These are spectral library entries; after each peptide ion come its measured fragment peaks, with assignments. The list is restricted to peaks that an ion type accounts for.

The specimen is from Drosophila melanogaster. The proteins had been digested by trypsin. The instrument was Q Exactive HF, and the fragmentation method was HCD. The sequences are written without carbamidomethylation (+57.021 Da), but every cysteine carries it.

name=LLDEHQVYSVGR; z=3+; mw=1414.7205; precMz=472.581
MZ|Rel. Int.|assignment
110.072|73.0|imm(H)
136.076|22.5|imm(Y)
158.092|5.2|y1-NH3
175.119|22.0|y1
199.181|100.0|a2
215.112|5.5|y2-NH3
227.175|14.4|b2
232.140|15.5|y2
249.098|20.0|EH-H2O internal
266.124|16.5|HQ internal
267.109|23.3|EH internal
331.208|10.0|y3
382.135|21.6|DEH internal
395.166|5.9|EHQ internal
395.713|5.6|y7-H2O(2+)
418.240|44.0|y4
495.217|5.1|LDEH internal
510.192|20.7|DEHQ internal
529.262|11.4|y9-NH3(2+)
537.769|14.5|y9(2+)
581.306|81.0|y5
595.285|47.2|y10(2+)
651.826|16.2|y11(2+)
680.374|83.8|y6
791.401|10.5|y7-NH3
808.432|75.8|y7
945.490|12.7|y8
Posterior probability: 0.99

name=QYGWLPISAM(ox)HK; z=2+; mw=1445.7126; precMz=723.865
MZ|Rel. Int.|assignment
110.072|12.3|imm(H)
136.076|10.6|imm(Y)
159.092|50.2|imm(W)
173.129|22.4|IS-CO internal
201.124|10.2|IS internal
216.114|10.8|GW-CO internal
244.109|27.0|GW internal
264.134|36.7|a2
274.118|13.2|b2-H2O
275.102|5.3|b2-NH3
284.173|11.5|y2
292.129|15.0|b2
349.151|17.1|b3
400.212|10.6|y7(2+)
407.172|10.1|YGW internal
431.211|10.0|y3
517.222|12.9|b4-H2O
518.204|29.1|b4-NH3
525.280|5.2|y5-CH4SO
589.284|23.5|y5
630.299|14.0|b5-H2O
715.360|5.0|precursor-NH3(2+)
735.417|88.7|y7-CH4SO
799.414|100.0|y7
848.501|17.0|y8-CH4SO
912.490|20.2|y8
1091.596|16.3|y10-CH4SO
1155.595|13.3|y10
Posterior probability: 0.99

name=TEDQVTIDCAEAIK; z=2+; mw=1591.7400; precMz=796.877
MZ|Rel. Int.|assignment
129.102|7.4|y1-H2O
130.086|6.1|y1-NH3
147.113|13.4|y1
203.102|37.7|a2
228.134|5.5|QV internal
231.097|50.0|b2
244.092|32.7|DQ internal
328.113|7.1|b3-H2O
331.233|12.7|y3
343.161|6.3|DQV internal
346.124|23.4|b3
456.173|6.5|b4-H2O
460.277|7.7|y4
474.183|25.1|b4
545.255|7.5|a5
555.239|5.4|b5-H2O
573.251|8.6|b5
691.347|20.8|y6
806.370|40.2|y7
919.455|27.3|y8
1020.503|100.0|y9
1119.573|33.4|y10
1362.652|16.0|y12
Posterior probability: 0.99

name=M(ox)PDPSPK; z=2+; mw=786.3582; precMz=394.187
MZ|Rel. Int.|assignment
70.066|97.9|imm(P)
84.082|75.1|imm(K-NH3)
129.103|60.4|y1-H2O
130.087|17.4|y1-NH3
147.113|42.7|y1
181.098|14.0|b2-CH4SO
226.156|20.1|y2-H2O
244.166|100.0|y2
245.096|14.4|b2
296.125|49.8|b3-CH4SO
320.669|11.1|y6(2+)
331.197|9.3|y3
360.120|11.9|b3
362.188|59.8|precursor-CH4SO(2+)
410.243|22.5|y4-H2O
428.251|70.6|y4
480.211|18.9|b5-CH4SO
Posterior probability: 0.99

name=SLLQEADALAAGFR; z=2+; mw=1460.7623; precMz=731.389
MZ|Rel. Int.|assignment
101.071|12.4|imm(Q)
120.081|11.8|imm(F)
129.066|5.6|AG internal
173.129|77.3|a2
175.119|12.5|y1
201.124|68.6|b2
242.150|35.9|LQ internal
258.108|12.3|QE internal
314.210|16.0|b3
371.195|5.5|LQE internal
379.209|15.3|y3
450.245|19.3|y4
521.284|36.3|y5
565.783|22.0|y11-H2O(2+)
634.367|24.5|y6
705.407|45.6|y7
820.439|45.4|y8
891.469|78.6|y9
1002.505|4.8|y10-H2O
1020.514|100.0|y10
1130.556|12.0|y11-H2O
1131.550|24.7|y11-NH3
1148.569|34.6|y11
1261.647|14.3|y12
Posterior probability: 0.99